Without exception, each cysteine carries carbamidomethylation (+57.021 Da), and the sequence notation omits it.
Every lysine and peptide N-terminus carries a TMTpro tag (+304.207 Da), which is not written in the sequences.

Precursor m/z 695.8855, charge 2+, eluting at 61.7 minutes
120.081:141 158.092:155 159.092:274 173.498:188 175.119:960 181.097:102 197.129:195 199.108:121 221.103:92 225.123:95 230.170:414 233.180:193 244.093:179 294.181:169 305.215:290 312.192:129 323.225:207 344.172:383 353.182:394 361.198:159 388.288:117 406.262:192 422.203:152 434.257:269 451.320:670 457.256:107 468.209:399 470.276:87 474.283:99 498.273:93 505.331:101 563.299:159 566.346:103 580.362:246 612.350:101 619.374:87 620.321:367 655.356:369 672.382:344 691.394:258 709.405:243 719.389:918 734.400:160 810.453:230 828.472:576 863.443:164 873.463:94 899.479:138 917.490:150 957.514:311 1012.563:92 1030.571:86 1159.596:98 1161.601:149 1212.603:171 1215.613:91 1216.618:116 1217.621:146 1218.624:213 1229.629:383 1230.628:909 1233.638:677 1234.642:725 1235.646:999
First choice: EEGVPTLWR, very high
Monoisotopic mass: 1389.7577 Da
Precursor mass error: -0.9 ppm
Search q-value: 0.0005
Protein match: Mitochondrial 2-oxoglutarate/malate carrier protein (Slc25a11, P97700)
Protein positions: 174-182
Species: Rattus norvegicus
Stretches of unproven order: P5-T6
Identified fragments:
ion	m/z
y1-NH3	158.092
W immonium	159.092
y1	175.119
PTL-H2O internal	294.181
intact tag	305.215
PTL internal	312.192
y2-NH3	344.172
y2	361.198
a1	406.262
b1	434.257
y3-NH3	457.256
y3	474.283
PTLW internal	498.273
b2	563.299
b3	620.321
y5-NH3	655.356
y5	672.382
a4	691.394
b4	719.389
y7	828.472
b6-H2O	899.479
b6	917.490
y8	957.514
b7-H2O	1012.563
b7	1030.571

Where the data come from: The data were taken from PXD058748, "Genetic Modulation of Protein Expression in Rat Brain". The sample was prepared from Rattus norvegicus. The sample was digested using trypsin. Mass spectrometer Orbitrap Fusion, fragmentation HCD.